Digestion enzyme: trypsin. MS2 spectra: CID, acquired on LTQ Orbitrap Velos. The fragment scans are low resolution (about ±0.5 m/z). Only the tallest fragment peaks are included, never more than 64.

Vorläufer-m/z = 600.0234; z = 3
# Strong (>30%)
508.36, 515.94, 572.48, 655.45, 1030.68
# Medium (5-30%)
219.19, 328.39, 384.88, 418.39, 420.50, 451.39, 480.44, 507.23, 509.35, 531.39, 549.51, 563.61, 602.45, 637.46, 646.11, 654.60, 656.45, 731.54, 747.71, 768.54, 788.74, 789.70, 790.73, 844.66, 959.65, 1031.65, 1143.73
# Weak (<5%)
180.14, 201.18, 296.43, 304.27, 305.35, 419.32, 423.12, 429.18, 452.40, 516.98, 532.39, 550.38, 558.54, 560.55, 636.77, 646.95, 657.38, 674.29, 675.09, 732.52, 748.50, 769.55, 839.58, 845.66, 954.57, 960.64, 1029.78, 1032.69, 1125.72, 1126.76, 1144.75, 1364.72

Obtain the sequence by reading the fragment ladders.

The uncharged mass of the precursor at m/z 600.0234 (3+) is 1797.048 Da.

y ladder (C-terminus first), start = water + proton (19.018):
y1 451.39: +432.37 = K(+304.21)
y2 508.36: +56.97 = G
y3 655.45: +147.09 = perhaps F, or M(+15.99)
y4 768.54: +113.09 = L/I
y5 839.58: +71.04 = A
y6 954.57: +114.99 = D
Subtracting the last y ion from MH+: 843.49 = an open gap

Stepping through the b ions from the N-terminus, beginning from a proton (1.007):
b1 418.39: +417.38 = L/I with the terminal +304.21
b2 531.39: +113.00 = L/I
b3 602.45: +71.06 = A
b4 731.54: +129.09 = E
b5 844.66: +113.12 = L/I
b6 959.65: +114.99 = D
b7 1030.68: +71.03 = A
b8 1143.73: +113.05 = L/I
From the last b ion to the whole peptide (MH+ - H2O): 636.32 = an open gap

The steps fix (itraq8)-LLAELDAL[147.09]GK(itraq8), where a mass stands for residues that they leave open. L = Leu or Ile.

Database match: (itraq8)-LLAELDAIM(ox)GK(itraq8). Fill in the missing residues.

147.09 = M(ox) (calculated 147.035)
Total: 1797.053 Da calculated, 1797.048 Da from the precursor.

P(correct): 99%
Peak assignments: y2 (508.36) | y3 (655.45) | b7 (1030.68) | b7^2 (515.94) | b8^2 (572.48) | b9^2 (646.11) | y3 iso1 (656.45) | y1 (451.39) | b7 iso1 (1031.65) | b4 (731.54) | y2 iso1 (509.35) | b6^2 (480.44) | b2 (531.39) | y3^2 (328.39) | b8 (1143.73) | y4^2 (384.88) | b6 (959.65) | y4 (768.54) | b1 (418.39) | b5 (844.66) | b3 (602.45) | y5^2 (420.50) | b6 iso1 (960.64) | b8 iso1 (1144.75) | b8-H2O (1125.72) | b4 iso1 (732.52) | y1 iso1 (452.40) | y4 iso1 (769.55) | y6 (954.57) | b2 iso1 (532.39) | b5 iso1 (845.66) | b8-H2O iso1 (1126.76) | b1 iso1 (419.32) | y5 (839.58)